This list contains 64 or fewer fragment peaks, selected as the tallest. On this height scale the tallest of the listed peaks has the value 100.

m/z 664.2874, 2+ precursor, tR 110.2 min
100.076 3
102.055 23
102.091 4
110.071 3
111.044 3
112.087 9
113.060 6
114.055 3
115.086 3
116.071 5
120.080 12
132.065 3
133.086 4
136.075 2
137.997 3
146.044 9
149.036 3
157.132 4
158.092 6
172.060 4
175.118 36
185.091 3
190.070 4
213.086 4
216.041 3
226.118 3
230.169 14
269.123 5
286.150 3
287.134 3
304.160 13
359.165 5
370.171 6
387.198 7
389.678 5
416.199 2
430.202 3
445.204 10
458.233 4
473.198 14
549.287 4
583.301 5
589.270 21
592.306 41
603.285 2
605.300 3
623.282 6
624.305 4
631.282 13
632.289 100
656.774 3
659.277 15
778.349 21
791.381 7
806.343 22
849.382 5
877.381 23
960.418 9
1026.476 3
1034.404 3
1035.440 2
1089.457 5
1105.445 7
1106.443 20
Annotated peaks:
632.29 → prec-CH4SO++
175.12 → y1
877.38 → b4
102.06 → immonium E
806.34 → b3
778.35 → a3
659.28 → b2
230.17 → tag ion
473.20 → b1
631.28 → a2
304.16 → y2
120.08 → immonium F
445.20 → a1
960.42 → b5-CH4SO
112.09 → immonium R-NH3
791.38 → y6-CH4SO
387.20 → y3-CH4SO
158.09 → y1-NH3
849.38 → a4
1089.46 → b6-CH4SO
458.23 → y4-CH4SO
216.04 → immonium Y(ph)
605.30 → y5-CH4SO
287.13 → y2-NH3
286.15 → y2-H2O
136.08 → immonium Y
Top hit: [TMT6plex]-Y[Phospho]WFAM[Oxidation]ER (confident, 99%)
Molecular formula: C56[13C]4H84N12[15N]O17PS
Monoisotopic mass: 1326.5671 Da
Share of listed intensity explained: 64%
Bond coverage: 6 of 6
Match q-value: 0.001
Protein: V-type proton ATPase subunit S1 (Atp6ap1, Q9R1Q9)
Position in protein: 332-338
Precursor neutral mass: 1326.560 Da
Residues the ladder does not order: none

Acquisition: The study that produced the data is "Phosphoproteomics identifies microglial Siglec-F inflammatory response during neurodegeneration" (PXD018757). Organism: Mus musculus. The sample: method: TMT labelled, phosphopeptide enrichment, LC-MS/MS; extract: phosphotyrosine enrichment. Proteolytic enzyme: trypsin. The method of fragmentation was HCD.